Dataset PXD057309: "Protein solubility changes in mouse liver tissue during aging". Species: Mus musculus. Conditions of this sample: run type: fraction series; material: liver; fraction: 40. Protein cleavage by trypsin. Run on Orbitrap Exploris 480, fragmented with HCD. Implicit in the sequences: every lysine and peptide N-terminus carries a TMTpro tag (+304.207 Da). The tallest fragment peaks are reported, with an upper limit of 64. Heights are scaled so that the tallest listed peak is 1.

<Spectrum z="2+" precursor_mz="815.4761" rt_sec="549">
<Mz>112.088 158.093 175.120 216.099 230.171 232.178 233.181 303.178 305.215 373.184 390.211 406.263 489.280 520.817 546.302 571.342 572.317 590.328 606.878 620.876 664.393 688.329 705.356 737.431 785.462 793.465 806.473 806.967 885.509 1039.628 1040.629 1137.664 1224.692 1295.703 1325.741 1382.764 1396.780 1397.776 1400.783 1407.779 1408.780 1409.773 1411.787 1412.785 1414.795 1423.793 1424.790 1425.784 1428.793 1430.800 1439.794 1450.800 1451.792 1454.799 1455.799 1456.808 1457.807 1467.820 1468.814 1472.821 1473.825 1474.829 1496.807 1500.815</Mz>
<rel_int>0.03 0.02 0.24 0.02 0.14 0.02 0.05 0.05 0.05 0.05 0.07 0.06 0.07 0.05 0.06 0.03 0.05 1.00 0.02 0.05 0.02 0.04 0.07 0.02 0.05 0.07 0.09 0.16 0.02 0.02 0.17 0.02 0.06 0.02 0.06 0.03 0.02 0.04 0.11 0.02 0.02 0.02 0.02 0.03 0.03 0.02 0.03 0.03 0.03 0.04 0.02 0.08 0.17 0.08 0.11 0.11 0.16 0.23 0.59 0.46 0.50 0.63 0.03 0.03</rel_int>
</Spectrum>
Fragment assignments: y1 +R (175.12) | y2 +Q (303.18) | y3 +S (390.21) | y4 +V (489.28) | y5 +T (590.33) | y6 +D (705.36) | y7 +K (1137.66) | y8 +S (1224.69) | b1 +T (406.26) | b4 +SKD (1040.63) | b4^2+ (520.82) | b5^2+ +T (571.34) | b6^2+ +V (620.88) | b7^2+ +S (664.39) | y1-NH3 (158.09) | y3-NH3 (373.18) | y5-H2O (572.32) | y6-NH3 (688.33) | precursor-H2O^2+ (806.47) | precursor-NH3^2+ (806.97) | imm(R-NH3) (112.09) | cleaved tag (305.22)
Best candidate: TSKDTVSQR, very high
Modifications: only the fixed ones | Monoisotopic mass: 1628.9343 Da | Precursor mass error: +2.1 ppm | Explained intensity: 36% | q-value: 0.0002 | Protein: AP-2 complex subunit alpha-2 (Ap2a2, P17427) | Residues: 921-929